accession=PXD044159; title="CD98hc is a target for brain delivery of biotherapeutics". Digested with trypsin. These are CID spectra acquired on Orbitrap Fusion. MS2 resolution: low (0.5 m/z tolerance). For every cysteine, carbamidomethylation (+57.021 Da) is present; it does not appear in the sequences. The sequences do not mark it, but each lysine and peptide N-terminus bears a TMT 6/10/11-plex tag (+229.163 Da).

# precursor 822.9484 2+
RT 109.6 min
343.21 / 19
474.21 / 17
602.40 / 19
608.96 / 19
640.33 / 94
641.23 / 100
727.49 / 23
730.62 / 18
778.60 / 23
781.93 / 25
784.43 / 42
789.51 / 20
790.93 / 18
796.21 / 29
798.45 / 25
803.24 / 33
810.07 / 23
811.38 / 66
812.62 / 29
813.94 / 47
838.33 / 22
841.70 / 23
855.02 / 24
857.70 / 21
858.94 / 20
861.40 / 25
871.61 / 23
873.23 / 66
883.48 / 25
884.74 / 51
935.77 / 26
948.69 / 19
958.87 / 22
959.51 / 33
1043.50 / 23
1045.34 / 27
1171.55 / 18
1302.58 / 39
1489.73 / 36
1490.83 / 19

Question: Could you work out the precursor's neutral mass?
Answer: It comes to 1643.882 Da, via (m/z − 1.00728) × 2.

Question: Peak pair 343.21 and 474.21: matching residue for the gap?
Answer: The spacing comes out at 131.00. That corresponds to methionine (M), residue mass 131.04.

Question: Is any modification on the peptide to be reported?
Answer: Negative.

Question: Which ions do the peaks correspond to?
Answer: [(343.21, "b1"), (474.21, "b2"), (602.40, "b3"), (784.43, "y5"), (813.94, "precursor-H2O²⁺"), (861.40, "b5"), (883.48, "y6"), (1043.50, "y7"), (1171.55, "y8"), (1302.58, "y9")]

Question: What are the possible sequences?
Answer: LMQCVSSFSK
Conf.: 99%

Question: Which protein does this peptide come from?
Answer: Exocyst complex component 2 (EXOC2, Q96KP1), residues 839 to 848.

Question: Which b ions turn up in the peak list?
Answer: b1, b2, b3 and b5.